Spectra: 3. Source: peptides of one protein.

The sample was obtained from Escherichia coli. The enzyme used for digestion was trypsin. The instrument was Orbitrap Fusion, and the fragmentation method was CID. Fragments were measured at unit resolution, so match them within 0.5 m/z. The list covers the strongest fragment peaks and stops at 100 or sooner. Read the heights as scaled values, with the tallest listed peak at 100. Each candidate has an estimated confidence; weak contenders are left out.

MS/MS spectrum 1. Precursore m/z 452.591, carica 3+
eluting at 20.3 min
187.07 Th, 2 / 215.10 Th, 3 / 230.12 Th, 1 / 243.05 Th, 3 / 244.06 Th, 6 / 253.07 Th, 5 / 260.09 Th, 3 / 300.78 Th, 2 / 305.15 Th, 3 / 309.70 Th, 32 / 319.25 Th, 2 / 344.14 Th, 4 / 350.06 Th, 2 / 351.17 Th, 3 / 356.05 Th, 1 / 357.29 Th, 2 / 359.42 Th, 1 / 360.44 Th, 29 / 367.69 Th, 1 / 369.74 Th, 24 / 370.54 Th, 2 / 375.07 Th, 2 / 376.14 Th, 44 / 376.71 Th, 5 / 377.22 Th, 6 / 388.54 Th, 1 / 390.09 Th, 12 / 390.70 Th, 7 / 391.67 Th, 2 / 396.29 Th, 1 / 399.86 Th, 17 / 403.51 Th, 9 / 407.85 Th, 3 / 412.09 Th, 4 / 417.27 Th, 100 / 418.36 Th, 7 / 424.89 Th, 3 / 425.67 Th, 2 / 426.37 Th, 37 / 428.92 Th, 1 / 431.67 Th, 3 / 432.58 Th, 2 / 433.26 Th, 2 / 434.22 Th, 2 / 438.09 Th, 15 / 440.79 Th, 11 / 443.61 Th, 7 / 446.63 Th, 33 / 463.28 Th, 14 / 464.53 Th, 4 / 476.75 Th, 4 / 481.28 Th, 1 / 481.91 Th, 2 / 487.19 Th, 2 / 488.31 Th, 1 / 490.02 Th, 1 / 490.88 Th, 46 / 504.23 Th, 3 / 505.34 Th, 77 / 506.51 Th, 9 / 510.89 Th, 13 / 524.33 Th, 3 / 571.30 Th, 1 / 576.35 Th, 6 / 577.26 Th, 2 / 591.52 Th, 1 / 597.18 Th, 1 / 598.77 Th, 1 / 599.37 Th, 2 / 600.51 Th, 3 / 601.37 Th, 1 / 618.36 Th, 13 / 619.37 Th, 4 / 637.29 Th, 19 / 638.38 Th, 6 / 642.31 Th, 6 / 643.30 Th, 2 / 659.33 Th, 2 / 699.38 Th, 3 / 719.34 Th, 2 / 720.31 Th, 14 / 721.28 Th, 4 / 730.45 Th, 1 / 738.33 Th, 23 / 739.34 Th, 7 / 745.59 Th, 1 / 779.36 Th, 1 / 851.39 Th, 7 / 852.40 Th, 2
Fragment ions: 309.70 (y3^2) | 360.44 (y4^2) | 369.74 (b6^2) | 376.14 (y1) | 417.27 (y5^2 or b7-H2O^2) | 426.37 (b7^2) | 446.63 (parent-H2O^3) | 490.88 (b8^2) | 505.34 (y2) | 506.51 (y2 isotope) | 524.33 (b4) | 618.36 (y3) | 619.37 (y3 isotope) | 637.29 (b5) | 638.38 (b5 isotope) | 719.34 (y4) | 720.31 (b6-H2O) | 721.28 (b6-H2O isotope) | 738.33 (b6) | 739.34 (b6 isotope) | 851.39 (b7) | 852.40 (b7 isotope)
Peptide call: HEAWITLEK[+229.1629], 98%

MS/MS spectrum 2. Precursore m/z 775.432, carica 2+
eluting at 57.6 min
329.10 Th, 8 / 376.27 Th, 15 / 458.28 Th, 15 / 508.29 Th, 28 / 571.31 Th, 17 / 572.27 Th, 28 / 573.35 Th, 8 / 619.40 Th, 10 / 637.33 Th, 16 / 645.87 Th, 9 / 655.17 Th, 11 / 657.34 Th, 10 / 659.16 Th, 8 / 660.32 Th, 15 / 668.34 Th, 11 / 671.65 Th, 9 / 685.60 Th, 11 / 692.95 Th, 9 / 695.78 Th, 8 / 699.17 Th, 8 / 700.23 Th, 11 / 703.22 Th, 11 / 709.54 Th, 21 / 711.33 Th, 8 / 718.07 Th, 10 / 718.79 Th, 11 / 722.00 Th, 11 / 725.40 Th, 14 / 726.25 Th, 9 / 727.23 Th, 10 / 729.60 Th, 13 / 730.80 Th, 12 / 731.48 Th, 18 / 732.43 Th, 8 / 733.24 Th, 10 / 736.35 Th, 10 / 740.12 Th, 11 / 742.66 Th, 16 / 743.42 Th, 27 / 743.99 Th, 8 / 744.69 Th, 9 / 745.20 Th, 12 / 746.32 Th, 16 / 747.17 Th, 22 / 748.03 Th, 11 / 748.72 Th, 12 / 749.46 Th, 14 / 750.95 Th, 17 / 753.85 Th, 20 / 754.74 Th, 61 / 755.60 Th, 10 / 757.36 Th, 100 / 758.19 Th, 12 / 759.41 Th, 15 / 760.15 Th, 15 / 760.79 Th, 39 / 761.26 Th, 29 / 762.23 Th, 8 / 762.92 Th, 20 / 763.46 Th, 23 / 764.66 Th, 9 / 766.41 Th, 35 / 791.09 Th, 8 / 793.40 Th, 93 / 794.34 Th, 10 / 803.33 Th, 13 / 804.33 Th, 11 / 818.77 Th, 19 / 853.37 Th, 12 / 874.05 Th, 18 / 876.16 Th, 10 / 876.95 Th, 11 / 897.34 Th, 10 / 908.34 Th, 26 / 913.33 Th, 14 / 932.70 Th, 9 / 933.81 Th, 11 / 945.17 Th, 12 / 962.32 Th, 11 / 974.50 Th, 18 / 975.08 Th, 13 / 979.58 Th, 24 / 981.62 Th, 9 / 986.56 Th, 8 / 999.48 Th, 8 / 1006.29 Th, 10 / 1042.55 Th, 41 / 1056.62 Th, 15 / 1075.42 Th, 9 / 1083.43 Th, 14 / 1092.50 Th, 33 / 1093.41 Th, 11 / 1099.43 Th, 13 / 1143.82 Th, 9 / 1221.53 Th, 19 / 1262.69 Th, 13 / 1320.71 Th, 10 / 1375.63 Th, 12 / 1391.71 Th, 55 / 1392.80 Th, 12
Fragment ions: 329.10 (b1) | 458.28 (b2) | 508.29 (y4) | 571.31 (b3) | 637.33 (y5) | 736.35 (y6) | 757.36 (b5) | 758.19 (b5 isotope) | 766.41 (parent-H2O^2) | 793.40 (y7) | 794.34 (y7 isotope) | 908.34 (y8) | 979.58 (y9) | 1042.55 (b8) | 1092.50 (y10) | 1093.41 (y10 isotope) | 1221.53 (y11) | 1262.69 (b10) | 1375.63 (b11)
Peptide call: [+229.1629]-VELADGVEGYLR, 99%

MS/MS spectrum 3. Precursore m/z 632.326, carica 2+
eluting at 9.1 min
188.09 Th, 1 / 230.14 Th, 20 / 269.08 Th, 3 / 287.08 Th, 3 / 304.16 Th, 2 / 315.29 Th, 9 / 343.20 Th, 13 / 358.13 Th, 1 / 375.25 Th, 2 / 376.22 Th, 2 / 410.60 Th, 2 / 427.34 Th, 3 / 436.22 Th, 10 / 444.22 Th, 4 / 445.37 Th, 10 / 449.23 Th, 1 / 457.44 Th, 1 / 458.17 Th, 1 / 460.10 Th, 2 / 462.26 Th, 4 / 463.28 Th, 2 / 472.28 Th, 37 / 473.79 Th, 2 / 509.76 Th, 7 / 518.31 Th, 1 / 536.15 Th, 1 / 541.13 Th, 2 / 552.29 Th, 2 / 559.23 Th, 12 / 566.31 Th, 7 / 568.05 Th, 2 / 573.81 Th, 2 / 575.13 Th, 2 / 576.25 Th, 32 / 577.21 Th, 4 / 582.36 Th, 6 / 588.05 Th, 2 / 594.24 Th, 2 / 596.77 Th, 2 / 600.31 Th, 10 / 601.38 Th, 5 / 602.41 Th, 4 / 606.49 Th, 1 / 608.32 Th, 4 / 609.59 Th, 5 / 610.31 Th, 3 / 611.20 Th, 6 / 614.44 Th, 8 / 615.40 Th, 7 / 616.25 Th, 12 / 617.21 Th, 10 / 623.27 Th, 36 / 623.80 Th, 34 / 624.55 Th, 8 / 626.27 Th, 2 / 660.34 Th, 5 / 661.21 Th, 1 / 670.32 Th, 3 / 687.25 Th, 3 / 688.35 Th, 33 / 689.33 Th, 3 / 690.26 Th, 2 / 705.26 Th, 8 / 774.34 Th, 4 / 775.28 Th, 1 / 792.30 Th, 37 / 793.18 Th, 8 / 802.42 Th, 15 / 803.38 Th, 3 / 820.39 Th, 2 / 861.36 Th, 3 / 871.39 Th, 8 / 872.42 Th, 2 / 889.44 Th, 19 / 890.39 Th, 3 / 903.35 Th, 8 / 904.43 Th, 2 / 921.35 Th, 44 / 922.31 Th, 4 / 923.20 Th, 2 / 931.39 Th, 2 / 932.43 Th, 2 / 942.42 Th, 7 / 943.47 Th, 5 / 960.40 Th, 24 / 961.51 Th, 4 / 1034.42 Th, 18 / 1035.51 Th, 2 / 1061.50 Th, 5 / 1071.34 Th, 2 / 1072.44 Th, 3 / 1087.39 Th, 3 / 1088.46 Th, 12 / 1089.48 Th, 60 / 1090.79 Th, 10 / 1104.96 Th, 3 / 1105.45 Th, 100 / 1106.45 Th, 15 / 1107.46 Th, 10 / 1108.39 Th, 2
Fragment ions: 287.08 (y2-NH3) | 304.16 (y2) | 315.29 (a1) | 343.20 (b1) | 375.25 (y3) | 462.26 (y4) | 463.28 (y4 isotope) | 472.28 (b2) | 559.23 (b3 or y5-NH3) | 576.25 (y5) | 577.21 (y5 isotope) | 623.27 (parent-H2O^2) | 660.34 (a4) | 670.32 (b4-H2O) | 687.25 (y6-H2O) | 688.35 (b4) | 689.33 (b4 isotope) | 705.26 (y6) | 792.30 (y7) | 793.18 (y7 isotope) | 802.42 (b5) | 803.38 (b5 isotope) | 871.39 (b6-H2O) | 889.44 (b6) | 890.39 (b6 isotope) | 903.35 (y8-H2O) | 904.43 (y8-H2O isotope) | 921.35 (y8) | 922.31 (y8 isotope) | 932.43 (a7) | 942.42 (b7-H2O) | 960.40 (b7) | 961.51 (b7 isotope) | 1061.50 (a8) | 1072.44 (b8-NH3) | 1089.48 (b8)
Peptide call: [+229.1629]-IESENSAER, 99%

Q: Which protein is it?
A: Small ribosomal subunit protein bS1 (rpsA, P0AG69).

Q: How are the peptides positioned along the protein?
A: HEAWITLEK (92-100), IESENSAER (174-182), VELADGVEGYLR (468-479).

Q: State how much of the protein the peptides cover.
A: Sequence coverage is 5% (30 of 557 residues).